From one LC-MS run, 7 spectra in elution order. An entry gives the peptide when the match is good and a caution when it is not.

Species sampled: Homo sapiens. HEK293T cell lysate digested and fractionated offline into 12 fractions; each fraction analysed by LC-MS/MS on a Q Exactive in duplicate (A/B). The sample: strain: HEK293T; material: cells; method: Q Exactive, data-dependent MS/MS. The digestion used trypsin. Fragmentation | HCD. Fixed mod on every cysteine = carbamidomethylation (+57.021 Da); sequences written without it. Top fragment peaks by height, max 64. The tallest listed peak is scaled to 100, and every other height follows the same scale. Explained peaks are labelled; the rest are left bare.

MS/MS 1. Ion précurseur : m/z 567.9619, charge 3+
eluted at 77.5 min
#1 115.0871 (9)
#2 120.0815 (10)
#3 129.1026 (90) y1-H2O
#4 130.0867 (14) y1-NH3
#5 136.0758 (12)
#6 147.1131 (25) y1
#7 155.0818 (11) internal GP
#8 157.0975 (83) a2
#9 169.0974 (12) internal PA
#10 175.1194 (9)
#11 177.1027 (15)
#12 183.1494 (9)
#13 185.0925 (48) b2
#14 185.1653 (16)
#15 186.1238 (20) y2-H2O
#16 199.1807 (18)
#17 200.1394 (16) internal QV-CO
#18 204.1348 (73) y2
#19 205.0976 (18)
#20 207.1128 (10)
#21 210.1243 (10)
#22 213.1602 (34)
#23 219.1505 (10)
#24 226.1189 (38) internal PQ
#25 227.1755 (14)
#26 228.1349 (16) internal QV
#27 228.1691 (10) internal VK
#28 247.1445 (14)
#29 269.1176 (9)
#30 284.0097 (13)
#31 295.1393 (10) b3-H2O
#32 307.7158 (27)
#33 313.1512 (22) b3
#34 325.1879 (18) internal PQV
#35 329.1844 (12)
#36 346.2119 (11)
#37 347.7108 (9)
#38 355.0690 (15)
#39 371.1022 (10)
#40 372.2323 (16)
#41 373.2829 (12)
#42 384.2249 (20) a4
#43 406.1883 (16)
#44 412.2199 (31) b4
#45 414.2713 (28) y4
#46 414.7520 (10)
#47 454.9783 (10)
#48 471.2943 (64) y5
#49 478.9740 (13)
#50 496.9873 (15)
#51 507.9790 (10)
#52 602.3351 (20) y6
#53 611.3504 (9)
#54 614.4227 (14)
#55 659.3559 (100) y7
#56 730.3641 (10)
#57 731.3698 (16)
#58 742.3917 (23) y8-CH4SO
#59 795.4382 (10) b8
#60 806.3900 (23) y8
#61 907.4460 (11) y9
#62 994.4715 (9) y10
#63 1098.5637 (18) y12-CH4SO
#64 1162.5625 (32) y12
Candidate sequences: {"SPQVKPASTM[Oxidation]GMGPLGK": 0.99}
Mass error: +2.9 ppm

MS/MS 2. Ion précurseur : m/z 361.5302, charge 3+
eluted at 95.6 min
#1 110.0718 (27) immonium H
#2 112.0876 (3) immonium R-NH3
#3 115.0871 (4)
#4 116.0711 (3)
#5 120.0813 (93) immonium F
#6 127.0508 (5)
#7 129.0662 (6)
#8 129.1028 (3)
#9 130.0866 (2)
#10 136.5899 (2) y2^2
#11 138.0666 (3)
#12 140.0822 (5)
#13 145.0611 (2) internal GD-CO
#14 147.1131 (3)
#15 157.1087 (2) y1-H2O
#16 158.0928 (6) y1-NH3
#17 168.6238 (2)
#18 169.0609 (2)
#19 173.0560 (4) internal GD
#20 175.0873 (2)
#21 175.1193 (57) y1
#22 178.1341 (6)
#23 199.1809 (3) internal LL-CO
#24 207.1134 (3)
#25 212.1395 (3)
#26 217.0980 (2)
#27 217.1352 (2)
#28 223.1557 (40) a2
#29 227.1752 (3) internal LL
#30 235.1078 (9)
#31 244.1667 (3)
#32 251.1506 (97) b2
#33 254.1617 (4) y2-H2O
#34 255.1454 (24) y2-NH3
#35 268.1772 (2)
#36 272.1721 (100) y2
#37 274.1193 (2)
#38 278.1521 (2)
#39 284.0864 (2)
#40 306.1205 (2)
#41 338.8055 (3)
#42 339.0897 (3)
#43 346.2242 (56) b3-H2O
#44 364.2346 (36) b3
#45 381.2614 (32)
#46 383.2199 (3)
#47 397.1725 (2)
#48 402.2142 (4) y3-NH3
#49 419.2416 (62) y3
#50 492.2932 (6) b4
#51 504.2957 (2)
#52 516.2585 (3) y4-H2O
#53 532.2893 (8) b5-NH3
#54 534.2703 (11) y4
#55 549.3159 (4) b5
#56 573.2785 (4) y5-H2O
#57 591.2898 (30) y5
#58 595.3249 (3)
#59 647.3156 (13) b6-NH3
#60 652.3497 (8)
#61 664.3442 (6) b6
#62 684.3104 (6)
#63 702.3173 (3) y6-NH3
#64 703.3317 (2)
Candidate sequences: {"HLLQGDFPR": 0.99}
Mass error: +1.7 ppm

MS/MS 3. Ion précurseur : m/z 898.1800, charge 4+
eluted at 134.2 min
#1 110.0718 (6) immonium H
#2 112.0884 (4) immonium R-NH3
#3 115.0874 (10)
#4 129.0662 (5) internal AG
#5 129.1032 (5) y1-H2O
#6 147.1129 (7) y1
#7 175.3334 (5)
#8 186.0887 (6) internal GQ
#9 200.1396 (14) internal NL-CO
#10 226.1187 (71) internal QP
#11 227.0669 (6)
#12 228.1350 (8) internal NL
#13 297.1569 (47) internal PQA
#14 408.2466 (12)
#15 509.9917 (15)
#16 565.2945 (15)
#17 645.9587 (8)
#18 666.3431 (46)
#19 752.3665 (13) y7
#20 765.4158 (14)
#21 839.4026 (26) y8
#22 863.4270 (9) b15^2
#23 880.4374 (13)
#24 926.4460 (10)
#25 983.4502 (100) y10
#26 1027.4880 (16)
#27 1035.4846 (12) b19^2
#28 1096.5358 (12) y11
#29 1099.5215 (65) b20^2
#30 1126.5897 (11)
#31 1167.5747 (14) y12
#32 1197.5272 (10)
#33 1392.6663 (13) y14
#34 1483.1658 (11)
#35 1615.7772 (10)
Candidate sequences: {"M[Oxidation]RVMSNLVEHNGVLESEAGQPQALGSSGTCSSLK": 0.50, "MRVM[Oxidation]SNLVEHNGVLESEAGQPQALGSSGTCSSLK": 0.40}
The site of the modification is ambiguous.

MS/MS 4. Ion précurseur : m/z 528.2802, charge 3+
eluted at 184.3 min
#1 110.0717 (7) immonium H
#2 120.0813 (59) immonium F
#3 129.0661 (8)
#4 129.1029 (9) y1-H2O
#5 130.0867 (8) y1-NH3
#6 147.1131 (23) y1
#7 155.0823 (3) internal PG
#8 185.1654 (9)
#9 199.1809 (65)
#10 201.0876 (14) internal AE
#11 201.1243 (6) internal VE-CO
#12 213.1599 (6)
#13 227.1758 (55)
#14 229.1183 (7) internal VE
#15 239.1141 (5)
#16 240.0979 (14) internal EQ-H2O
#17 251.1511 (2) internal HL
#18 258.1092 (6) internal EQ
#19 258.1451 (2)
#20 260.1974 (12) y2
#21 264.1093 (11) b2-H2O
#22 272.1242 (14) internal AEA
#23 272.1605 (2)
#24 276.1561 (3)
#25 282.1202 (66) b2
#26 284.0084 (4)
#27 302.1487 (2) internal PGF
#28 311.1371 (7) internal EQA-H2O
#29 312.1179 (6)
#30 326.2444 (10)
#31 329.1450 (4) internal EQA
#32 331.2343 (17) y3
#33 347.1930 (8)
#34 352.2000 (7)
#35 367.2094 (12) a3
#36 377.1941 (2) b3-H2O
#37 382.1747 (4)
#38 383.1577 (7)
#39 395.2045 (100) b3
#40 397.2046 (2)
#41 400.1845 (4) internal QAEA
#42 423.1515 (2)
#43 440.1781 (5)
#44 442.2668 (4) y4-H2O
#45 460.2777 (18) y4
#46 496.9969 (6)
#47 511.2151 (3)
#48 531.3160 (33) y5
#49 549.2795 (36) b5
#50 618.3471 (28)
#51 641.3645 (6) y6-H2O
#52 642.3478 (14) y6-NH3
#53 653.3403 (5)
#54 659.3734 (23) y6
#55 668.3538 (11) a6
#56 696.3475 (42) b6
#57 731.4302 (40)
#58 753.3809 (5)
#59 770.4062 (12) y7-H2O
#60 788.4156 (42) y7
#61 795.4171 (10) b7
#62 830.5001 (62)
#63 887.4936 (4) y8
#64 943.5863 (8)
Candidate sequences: {"[Carbamyl]-THLPGFVEQAEALK": 0.99}
Mass error: +2.3 ppm
Further peaks fit a co-eluting peptide: LLVLSALAEK/2 at m/z 528.84, with 227.18 [b2] | 276.16 [y2] | 326.24 [b3] | 347.19 [y3] | 618.35 [y6] | 731.43 [y7] | 830.50 [y8] | 943.59 [y9]

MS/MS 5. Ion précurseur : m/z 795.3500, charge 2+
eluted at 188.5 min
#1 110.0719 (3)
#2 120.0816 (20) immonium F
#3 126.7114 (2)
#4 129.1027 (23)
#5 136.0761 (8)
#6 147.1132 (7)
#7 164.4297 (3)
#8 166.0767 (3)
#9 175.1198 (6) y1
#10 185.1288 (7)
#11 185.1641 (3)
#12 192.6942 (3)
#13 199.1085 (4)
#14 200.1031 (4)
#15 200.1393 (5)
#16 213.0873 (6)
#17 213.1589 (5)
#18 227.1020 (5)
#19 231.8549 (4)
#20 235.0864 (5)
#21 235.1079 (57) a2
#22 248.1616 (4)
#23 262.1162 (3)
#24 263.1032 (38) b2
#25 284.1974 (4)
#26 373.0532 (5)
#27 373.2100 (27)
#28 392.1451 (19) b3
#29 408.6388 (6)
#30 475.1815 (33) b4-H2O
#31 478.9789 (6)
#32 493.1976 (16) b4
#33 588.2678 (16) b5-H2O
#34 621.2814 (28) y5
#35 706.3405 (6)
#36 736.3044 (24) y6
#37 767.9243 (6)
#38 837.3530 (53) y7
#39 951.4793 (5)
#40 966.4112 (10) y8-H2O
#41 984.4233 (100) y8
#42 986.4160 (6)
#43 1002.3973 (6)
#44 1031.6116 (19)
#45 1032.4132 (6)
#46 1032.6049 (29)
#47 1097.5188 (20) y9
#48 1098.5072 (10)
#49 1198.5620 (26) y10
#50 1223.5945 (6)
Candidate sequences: {"DFETLFTDCTNAR": 0.99}
Mass error: +1.7 ppm

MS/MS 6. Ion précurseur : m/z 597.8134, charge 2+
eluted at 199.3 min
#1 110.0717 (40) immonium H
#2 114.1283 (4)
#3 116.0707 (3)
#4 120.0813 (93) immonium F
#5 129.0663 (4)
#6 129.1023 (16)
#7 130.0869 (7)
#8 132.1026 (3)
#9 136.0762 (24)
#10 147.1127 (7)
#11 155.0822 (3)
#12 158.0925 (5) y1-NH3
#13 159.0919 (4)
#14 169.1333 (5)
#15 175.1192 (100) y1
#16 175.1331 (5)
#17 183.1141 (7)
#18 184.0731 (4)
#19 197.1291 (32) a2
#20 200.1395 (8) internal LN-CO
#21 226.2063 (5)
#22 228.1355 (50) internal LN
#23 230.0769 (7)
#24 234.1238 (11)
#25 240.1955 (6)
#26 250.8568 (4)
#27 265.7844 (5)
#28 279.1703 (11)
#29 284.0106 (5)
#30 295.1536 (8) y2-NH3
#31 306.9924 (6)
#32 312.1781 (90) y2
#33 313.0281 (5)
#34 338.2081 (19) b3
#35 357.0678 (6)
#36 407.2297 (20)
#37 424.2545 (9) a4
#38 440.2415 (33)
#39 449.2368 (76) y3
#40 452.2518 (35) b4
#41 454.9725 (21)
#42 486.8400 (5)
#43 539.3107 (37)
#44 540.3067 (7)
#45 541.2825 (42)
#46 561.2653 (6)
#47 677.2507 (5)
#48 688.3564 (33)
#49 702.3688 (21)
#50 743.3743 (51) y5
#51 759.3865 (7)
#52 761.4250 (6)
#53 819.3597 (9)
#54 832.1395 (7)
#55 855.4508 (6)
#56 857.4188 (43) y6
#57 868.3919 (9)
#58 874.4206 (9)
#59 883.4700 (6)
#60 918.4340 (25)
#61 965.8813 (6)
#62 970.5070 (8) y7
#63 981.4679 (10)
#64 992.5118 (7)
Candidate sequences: {"[Gln->pyro-Glu]-QILNFFHHR": 0.99}
Mass error: +2.4 ppm

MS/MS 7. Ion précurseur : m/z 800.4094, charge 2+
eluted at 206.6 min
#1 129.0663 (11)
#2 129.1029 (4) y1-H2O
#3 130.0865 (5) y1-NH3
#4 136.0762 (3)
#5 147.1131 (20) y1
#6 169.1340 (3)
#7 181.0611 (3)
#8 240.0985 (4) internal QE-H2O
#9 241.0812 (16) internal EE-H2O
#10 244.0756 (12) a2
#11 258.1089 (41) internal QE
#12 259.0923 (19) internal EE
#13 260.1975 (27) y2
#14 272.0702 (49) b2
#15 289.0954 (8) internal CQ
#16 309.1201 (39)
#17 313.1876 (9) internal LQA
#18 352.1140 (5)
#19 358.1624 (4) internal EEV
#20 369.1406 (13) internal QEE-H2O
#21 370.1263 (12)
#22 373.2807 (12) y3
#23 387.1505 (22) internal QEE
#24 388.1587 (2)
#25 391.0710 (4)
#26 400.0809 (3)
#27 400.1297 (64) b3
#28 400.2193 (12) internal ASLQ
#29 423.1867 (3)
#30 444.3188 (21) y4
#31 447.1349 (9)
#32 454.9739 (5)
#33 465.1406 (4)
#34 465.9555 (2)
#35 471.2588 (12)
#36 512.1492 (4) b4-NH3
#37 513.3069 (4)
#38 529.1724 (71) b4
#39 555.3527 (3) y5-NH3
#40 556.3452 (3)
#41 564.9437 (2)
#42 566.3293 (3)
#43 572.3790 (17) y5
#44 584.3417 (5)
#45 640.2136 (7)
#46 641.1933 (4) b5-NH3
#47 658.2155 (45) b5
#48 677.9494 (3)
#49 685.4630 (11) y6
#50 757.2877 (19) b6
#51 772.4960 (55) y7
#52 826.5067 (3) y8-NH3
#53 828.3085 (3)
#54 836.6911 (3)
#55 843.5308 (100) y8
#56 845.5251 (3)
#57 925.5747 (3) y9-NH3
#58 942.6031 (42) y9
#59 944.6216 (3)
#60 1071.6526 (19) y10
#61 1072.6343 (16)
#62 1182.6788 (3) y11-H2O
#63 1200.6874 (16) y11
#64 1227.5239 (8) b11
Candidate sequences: {"[Gln->pyro-Glu]-QCQEEVASLQAILK": 0.99}
Mass error: +4.3 ppm